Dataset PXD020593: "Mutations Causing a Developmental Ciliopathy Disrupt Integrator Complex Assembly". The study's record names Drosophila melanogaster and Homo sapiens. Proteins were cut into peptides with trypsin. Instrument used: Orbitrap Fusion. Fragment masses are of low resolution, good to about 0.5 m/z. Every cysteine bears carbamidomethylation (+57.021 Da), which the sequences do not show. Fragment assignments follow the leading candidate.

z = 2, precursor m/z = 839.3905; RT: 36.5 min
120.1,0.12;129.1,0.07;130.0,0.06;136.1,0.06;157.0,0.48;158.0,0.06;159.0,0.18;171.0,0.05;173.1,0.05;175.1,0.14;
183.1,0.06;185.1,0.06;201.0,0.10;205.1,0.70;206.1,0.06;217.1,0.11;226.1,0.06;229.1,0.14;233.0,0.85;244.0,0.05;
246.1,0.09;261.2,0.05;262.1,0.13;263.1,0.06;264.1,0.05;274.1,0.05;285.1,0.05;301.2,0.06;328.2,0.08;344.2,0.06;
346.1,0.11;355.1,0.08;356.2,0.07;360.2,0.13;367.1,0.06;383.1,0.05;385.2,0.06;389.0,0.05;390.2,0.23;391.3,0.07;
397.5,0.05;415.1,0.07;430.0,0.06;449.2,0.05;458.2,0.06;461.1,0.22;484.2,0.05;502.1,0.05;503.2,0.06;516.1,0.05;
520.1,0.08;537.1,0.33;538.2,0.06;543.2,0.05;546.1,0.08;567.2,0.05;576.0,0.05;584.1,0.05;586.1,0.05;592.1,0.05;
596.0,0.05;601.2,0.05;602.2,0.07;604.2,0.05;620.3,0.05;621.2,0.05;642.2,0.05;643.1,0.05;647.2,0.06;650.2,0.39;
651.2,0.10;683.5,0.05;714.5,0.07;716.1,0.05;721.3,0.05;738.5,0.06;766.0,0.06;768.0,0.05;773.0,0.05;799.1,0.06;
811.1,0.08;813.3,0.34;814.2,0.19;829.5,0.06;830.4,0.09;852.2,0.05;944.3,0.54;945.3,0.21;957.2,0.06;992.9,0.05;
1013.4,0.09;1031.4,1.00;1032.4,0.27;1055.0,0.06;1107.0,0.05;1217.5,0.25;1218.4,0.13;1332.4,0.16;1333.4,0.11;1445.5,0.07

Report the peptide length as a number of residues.
Number of residues: 13.

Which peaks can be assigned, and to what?
y1 at 175.1 | y2 at 262.1 | y3 at 390.2 | y4 at 537.1 | y5 at 650.2 | y6 at 813.3 | y7 at 944.3 | y8 at 1031.4 | y9 at 1217.5 | y10 at 1332.4 | y11 at 1445.5 | b2 at 233.0 | b3 at 346.1 | b4 at 461.1 | b5 at 647.2 | y1-H2O at 157.0 | y2-H2O at 244.0 | y4-NH3 at 520.1 | y8-H2O at 1013.4 | b3-H2O at 328.2 | b6-H2O at 716.1 | a2 at 205.1 | p-H2O++ at 830.4 | Imm-F at 120.1 | Imm-Y at 136.1 | Imm-W at 159.0 | y3 isotope at 391.3 | y4 isotope at 538.2 | y5 isotope at 651.2 | y6 isotope at 814.2 | y7 isotope at 945.3 | y8 isotope at 1032.4 | y9 isotope at 1218.4 | y10 isotope at 1333.4

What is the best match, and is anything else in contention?
1) TMLDWSMYLFQSR	0.99

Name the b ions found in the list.
b2, b3, b4 and b5.

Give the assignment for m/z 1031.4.
m/z 1031.4 is due to y8, that is, the last 8 residues (SMYLFQSR), charge 1+.

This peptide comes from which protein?
RE36666p (Dmel\CG1092, Q9VMZ9, Drosophila melanogaster), residues 234 to 246; it is shared, with other genes numbering 1.

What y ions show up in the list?
y1, y2, y3, y4, y5, y6, y7, y8, y9, y10 and y11.